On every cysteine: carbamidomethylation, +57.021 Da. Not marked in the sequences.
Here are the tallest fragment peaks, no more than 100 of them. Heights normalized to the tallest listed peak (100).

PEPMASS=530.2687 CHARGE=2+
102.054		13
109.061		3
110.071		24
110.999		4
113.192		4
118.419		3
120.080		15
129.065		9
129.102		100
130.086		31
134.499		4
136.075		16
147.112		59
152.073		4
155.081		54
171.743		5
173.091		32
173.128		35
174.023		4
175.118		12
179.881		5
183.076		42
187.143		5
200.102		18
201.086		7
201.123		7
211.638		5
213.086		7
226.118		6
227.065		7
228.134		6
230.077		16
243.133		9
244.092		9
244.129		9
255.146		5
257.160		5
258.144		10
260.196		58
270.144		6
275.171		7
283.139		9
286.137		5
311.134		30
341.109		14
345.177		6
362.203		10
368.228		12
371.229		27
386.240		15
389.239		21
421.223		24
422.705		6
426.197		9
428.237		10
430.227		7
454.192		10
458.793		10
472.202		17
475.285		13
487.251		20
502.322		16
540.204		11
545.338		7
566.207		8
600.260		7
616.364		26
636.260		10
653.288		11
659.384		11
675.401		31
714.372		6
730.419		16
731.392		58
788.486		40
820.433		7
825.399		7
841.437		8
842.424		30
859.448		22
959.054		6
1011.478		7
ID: EAQDNLEIK
Conf.: high, 99%
Mods: none
Calculated monoisotopic mass: 1058.5244 Da
Mass error: -1.5 ppm
Matched intensity: 54%
Backbone bonds with an ion: 7 of 8
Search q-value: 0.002
Source protein: histidine kinase (Fjoh_3355, A5FEK5)
Protein's organism: Flavobacterium johnsoniae
Precursor neutral mass: 1058.523 Da
Residues the ladder does not order: E1-A2
Labelled peaks: 102.054 a1+, 129.102 y1-H2O+, 130.086 y1-NH3+, 147.112 y1+, 173.091 a2+, 183.076 b2-H2O+, 200.102 internal-AQ, 201.086 b2+, 228.134 internal-NL, 230.077 internal-DN, 243.133 internal-LE, 244.092 internal-QD, 260.196 y2+, 311.134 b3-H2O+, 371.229 y3-H2O+, 389.239 y3+, 421.223 y7-H2O++, 430.227 y7++, 472.202 internal-DNLE, 502.322 y4+, 540.204 b5-H2O+, 616.364 y5+, 653.288 b6-H2O+, 731.392 y6+, 841.437 y7-H2O+, 842.424 y7-NH3+, 859.448 y7+
Likely interfering peptide: GSKLSILNTK, 2+, precursor 530.82. Ions: 362.203 y3+, 386.240 b4+, 475.285 y4+, 675.401 y6+, 788.486 y7+

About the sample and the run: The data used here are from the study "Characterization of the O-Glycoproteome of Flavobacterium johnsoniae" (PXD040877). Species: Flavobacterium johnsoniae UW101. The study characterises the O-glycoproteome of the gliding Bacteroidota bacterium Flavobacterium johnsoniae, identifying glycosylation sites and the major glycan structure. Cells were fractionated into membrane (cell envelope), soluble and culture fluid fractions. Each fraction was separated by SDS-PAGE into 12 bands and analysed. Recorded for this sample: strain: UW101; extract: SDS-PAGE gel bands, trypsin digest. The digesting enzyme was trypsin. Recorded on Orbitrap Fusion Lumos.